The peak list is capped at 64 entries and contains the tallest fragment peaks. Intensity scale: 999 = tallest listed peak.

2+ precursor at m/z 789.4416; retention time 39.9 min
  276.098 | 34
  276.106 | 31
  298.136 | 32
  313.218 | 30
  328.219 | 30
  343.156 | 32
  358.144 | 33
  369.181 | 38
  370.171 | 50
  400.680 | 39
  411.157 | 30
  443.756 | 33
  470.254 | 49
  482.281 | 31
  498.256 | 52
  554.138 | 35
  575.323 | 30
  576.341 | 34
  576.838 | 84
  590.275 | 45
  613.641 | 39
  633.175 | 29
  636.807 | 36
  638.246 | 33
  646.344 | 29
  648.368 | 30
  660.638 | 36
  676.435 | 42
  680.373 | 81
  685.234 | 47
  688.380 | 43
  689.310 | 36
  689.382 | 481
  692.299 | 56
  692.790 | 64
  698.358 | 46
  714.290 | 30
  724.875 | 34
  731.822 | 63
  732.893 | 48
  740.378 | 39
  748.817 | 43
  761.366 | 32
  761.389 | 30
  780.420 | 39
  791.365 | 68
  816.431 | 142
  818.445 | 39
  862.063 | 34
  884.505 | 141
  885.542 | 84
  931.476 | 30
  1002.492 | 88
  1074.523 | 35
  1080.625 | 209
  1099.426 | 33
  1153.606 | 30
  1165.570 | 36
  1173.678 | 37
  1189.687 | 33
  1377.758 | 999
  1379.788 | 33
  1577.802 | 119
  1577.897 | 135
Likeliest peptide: ISPEAPVPVIAVEKE
Assignment confidence: near certain
Elemental formula: C72H120N16O23
Calculated mass: 1576.8712 Da
Error: -1.6 ppm
Share of listed intensity explained: 47%
Backbone bonds with an ion: 7 of 14
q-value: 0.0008
Source protein: Bifunctional protein HldE (hldE, Q9A2C5)
Taxon: Caulobacter vibrioides
Precursor neutral mass: 1576.869 Da
Cleavage: one end was not made by the enzyme
Fragment annotation:
* 298.136 = internal PEA
* 498.256 = b5
* 576.341 = y11(2+)
* 680.373 = y13-H2O(2+)
* 688.380 = y6
* 689.382 = y13(2+)
* 732.893 = y14(2+)
* 884.505 = y8
* 1080.625 = y10
* 1173.678 = b12
* 1377.758 = y13

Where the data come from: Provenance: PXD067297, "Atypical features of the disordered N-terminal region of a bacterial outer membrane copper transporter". Sample source (organism): Caulobacter vibrioides NA1000. Sample details: strain: NA1000; medium: PYE. Digest: trypsin. MS instrument: timsTOF Pro.